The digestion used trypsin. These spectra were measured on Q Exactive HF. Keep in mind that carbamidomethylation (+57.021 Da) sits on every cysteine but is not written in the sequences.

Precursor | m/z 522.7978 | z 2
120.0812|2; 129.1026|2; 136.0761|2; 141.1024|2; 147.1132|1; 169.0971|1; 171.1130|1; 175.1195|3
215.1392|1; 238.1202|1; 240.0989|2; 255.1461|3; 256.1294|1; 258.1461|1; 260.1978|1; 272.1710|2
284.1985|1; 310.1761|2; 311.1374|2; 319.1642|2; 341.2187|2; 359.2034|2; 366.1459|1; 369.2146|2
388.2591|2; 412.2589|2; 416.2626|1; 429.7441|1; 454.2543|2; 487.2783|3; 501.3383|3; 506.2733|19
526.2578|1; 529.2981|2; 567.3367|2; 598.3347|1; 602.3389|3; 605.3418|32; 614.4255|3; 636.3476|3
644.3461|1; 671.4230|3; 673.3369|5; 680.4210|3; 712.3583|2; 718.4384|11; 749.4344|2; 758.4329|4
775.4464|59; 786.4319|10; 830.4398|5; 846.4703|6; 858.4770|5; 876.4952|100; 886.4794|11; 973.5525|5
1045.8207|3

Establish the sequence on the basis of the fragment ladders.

The precursor ion at m/z 522.7978 carries charge 2+, so its neutral mass is 1043.581 Da.

y series | from C-terminus | start H2O + H+ (19.018):
y1 175.1195: +156.1017 = R
y2 272.1710: +97.0515 = P
y3 359.2034: +87.0324 = S
y4 506.2733: +147.0699 = F
y5 605.3418: +99.0685 = V
y7 775.4464: +170.1046 = a gap that fits A + V, or G + L/I (order open)
y8 876.4952: +101.0488 = T
y9 973.5525: +97.0573 = P
Mass difference, last y ion to MH+: 71.04 = A

The steps fix APT[170.1046]VFSPR, where a mass stands for residues that they leave open.

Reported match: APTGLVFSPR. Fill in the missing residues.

170.1046 Da is GL, whose residues add up to 170.106.
The peptide's calculated mass is 1043.576 Da.

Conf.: confident
Identified fragments: 120.0812 -> F immonium, 141.1024 -> a2, 169.0971 -> b2, 171.1130 -> int(GL), 175.1195 -> y1, 238.1202 -> int(PTG-H2O), 255.1461 -> y2-NH3, 256.1294 -> int(PTG), 272.1710 -> y2, 359.2034 -> y3, 369.2146 -> int(PTGL), 429.7441 -> y8-H2O 2+, 487.2783 -> y9 2+, 506.2733 -> y4, 605.3418 -> y5, 775.4464 -> y7, 858.4770 -> y8-H2O, 876.4952 -> y8, 973.5525 -> y9